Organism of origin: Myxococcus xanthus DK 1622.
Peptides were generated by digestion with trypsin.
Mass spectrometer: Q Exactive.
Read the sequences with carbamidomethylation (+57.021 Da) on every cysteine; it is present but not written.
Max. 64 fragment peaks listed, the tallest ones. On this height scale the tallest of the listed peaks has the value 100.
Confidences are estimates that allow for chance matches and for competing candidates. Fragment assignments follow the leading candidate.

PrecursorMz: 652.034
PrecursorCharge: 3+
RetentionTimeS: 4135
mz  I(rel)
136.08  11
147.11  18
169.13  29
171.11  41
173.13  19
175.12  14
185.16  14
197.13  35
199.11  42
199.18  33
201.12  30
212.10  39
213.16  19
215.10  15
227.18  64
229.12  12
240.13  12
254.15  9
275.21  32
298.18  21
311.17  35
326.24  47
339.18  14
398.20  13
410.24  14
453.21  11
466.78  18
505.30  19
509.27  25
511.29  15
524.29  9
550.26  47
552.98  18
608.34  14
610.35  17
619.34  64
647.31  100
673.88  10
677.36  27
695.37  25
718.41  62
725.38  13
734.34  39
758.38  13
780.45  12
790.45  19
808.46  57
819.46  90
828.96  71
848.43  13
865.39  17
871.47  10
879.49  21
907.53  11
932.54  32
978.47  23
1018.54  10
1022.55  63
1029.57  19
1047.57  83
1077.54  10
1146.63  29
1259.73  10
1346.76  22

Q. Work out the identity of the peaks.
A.
m/z 147.11: y1 +K
m/z 275.21: y2 +K
m/z 505.30: y4 +TE
m/z 619.34: y5 +N
m/z 718.41: y6 +V
m/z 819.46: y7 +T
m/z 932.54: y8 +L
m/z 466.78: y8(2+)
m/z 1047.57: y9 +D
m/z 524.29: y9(2+)
m/z 1146.63: y10 +V
m/z 1259.73: y11 +L
m/z 1346.76: y12 +S
m/z 673.88: y12(2+)
m/z 828.96: y15(2+) +PNV
m/z 552.98: y15(3+)
m/z 879.49: y16(2+) +T
m/z 197.13: b2 +VP
m/z 298.18: b3 +T
m/z 509.27: b5 +PN
m/z 608.34: b6 +V
m/z 695.37: b7 +S
m/z 808.46: b8 +L
m/z 907.53: b9 +V
m/z 1022.55: b10 +D
m/z 677.36: b7-18
m/z 790.45: b8-18
m/z 169.13: a2
m/z 171.11: int. PT-28
m/z 173.13: int. SL-28
m/z 185.16: int. LV-28
m/z 199.11: int. PT
m/z 201.12: int. SL
m/z 212.10: int. PN
m/z 213.16: int. LV
m/z 215.10: int. VD
m/z 229.12: int. DL
m/z 311.17: int. PNV
m/z 398.20: int. PNVS
m/z 511.29: int. PNVSL
m/z 610.35: int. PNVSLV

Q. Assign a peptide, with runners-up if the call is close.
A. VPTPNVSLVDLTVNTEKK 90% / PVTPNVSLVDLTVNTEKK 5%
Two adjacent residues could be the other way round.
Probable second peptide in the scan: LLVLMSPPPEHA (2+, m/z 652.36): b2 227.18, b3 326.24, y4 453.21, y5 550.26, y6 647.31, y7 734.34, y8 865.39, y9 978.47, y10 1077.54